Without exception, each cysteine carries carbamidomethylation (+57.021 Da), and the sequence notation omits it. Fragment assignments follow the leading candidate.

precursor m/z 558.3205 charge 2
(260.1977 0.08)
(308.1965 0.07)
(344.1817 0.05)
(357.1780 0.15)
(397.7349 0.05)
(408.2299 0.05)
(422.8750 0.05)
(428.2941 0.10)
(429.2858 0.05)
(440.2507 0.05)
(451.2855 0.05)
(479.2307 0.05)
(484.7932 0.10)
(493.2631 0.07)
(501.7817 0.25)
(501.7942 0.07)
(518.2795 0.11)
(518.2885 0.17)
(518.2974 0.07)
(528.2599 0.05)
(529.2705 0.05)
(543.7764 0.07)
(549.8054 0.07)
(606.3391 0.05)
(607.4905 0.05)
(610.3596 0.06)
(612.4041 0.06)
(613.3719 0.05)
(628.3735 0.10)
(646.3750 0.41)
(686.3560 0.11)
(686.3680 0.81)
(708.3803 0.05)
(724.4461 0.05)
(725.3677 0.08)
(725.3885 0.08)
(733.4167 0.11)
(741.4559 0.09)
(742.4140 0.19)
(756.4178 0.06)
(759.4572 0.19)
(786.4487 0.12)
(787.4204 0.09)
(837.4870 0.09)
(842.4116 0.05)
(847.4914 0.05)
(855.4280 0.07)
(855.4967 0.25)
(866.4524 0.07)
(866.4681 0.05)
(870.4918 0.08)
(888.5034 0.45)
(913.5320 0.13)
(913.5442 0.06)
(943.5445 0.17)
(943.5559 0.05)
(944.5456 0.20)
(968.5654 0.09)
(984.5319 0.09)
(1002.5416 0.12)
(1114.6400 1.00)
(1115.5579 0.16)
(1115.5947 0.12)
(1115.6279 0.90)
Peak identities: 518.2795: y4+, 646.3750: y5+ +K, 759.4572: y6+ +I, 888.5034: y7+ +E, 1002.5416: y8+ +N, 501.7817: y8++, 357.1780: b3+ +INE, 855.4967: b7+, 968.5654: b8+ +L, 484.7932: b8++, 628.3735: y5-H2O+, 741.4559: y6-H2O+, 870.4918: y7-H2O+, 984.5319: y8-H2O+, 493.2631: y8-NH3++, 837.4870: b7-H2O+, 549.8054: precursor-NH3++, 1115.6279: precursor+
Suggested sequence: INEIKKELE
Reliability: firm
Modified residues: none; Elemental formula: C49H86N12O17; Mass error: +2.7 ppm; Intensity explained: 40%; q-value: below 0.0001; Order taken from the database: K6-E7

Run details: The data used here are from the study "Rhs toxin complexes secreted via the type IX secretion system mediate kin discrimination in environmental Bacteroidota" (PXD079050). Source species: Chryseobacterium nematophagum. The digesting enzyme was trypsin. Instrument of acquisition: timsTOF HT.